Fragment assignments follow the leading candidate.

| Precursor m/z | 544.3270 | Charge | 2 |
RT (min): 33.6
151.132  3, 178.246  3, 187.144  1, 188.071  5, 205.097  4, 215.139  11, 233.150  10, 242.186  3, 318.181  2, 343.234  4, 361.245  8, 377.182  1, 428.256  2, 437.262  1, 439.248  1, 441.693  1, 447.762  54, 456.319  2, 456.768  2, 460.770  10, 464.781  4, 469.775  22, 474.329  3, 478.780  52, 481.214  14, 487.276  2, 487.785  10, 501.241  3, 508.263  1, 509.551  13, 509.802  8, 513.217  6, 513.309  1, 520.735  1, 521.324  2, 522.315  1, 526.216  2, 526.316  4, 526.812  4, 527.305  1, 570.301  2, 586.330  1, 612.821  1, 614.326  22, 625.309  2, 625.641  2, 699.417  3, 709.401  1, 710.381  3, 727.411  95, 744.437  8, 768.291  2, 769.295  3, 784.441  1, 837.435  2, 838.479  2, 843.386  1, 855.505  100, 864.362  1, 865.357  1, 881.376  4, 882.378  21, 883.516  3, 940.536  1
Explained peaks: 215.139 [y2-H2O], 233.150 [y2], 242.186 [LK internal], 343.234 [y3-H2O], 361.245 [y3], 428.256 [b7^2], 456.319 [y4-H2O], 469.775 [b8-H2O^2], 474.329 [y4], 478.780 [b8^2], 501.241 [b4], 586.330 [a5], 614.326 [b5], 699.417 [a6], 709.401 [b6-H2O], 710.381 [b6-NH3], 727.411 [b6], 838.479 [b7-NH3], 855.505 [b7]
Possible sequences:
* RENTLLKTL | almost certain
Error: -0.2 ppm
Intensity explained: 61%
Backbone bonds with an ion: 5 of 8
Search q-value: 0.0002
Source protein: TSC22 domain family protein 3 (TSC22D3, Q99576)
Organism: Homo sapiens
Precursor neutral mass: 1086.639 Da

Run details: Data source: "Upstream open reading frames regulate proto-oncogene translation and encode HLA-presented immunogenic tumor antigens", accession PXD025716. In terms of species, the sample is from Homo sapiens. Recorded for this sample: material: CD34-enriched hematopoietic progenitor cells from mobilized blood; clinical group: benign (no hematological malignancy); extract: HLA class I peptides (W6/32 immunoaffinity); method: nano-LC-MS/MS, Orbitrap Fusion Lumos, CID, positive. Undigested sample; no protease applied. Ion dissociation was performed by CID.